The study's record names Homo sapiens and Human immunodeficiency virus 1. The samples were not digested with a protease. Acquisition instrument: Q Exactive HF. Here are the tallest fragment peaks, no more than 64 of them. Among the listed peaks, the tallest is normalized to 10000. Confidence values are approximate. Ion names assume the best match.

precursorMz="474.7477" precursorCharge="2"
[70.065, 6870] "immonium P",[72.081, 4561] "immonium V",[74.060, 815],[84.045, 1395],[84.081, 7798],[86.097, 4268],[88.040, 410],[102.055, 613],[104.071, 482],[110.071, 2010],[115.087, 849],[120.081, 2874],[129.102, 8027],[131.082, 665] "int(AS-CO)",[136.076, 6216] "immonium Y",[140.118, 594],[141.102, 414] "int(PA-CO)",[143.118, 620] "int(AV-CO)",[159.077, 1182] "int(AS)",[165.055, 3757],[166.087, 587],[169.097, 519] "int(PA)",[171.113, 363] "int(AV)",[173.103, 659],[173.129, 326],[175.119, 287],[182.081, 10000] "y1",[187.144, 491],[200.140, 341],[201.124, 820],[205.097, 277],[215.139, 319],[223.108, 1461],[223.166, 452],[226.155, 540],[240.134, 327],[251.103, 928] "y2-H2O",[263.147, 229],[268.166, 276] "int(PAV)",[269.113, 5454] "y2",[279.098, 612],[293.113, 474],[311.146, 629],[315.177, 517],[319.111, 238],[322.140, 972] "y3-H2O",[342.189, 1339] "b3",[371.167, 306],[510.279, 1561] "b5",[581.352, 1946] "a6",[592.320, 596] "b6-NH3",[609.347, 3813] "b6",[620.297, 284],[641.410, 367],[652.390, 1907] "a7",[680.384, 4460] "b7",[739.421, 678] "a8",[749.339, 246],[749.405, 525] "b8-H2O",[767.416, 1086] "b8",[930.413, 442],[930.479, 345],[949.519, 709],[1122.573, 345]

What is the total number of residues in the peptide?
It has 9 residues.

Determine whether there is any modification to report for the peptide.
None to report.

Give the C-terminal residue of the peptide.
Tyrosine (Y)

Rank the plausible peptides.
NARPAVASY (confident)

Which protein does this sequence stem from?
Mitochondrial ribosome-associated GTPase 2 (MTG2, Q9H4K7, Homo sapiens), residues 246 to 254.

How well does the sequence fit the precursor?
The calculated m/z equals 474.7485; accordingly, the error equals -1.7 ppm.